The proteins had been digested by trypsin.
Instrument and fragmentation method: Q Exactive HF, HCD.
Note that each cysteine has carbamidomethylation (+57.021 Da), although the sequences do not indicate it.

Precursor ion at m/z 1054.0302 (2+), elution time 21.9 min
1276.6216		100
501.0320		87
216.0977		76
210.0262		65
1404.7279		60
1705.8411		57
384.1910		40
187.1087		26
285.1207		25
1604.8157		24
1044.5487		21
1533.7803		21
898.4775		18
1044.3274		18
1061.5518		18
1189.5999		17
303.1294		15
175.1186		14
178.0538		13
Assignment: NTSVTAEKSQYFNTFTLR
ID confidence: confident
Calculated mass: 2106.0382 Da
Precursor error: +3.6 ppm
Matched intensity: 71%
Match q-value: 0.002
Ion assignments:
m/z 175.1186: y1
m/z 187.1087: SV internal
m/z 216.0977: b2
m/z 285.1207: b3-18
m/z 303.1294: b3
m/z 384.1910: b4-18
m/z 898.4775: y7
m/z 1061.5518: y8
m/z 1189.5999: y9
m/z 1276.6216: y10
m/z 1404.7279: y11
m/z 1533.7803: y12
m/z 1604.8157: y13
m/z 1705.8411: y14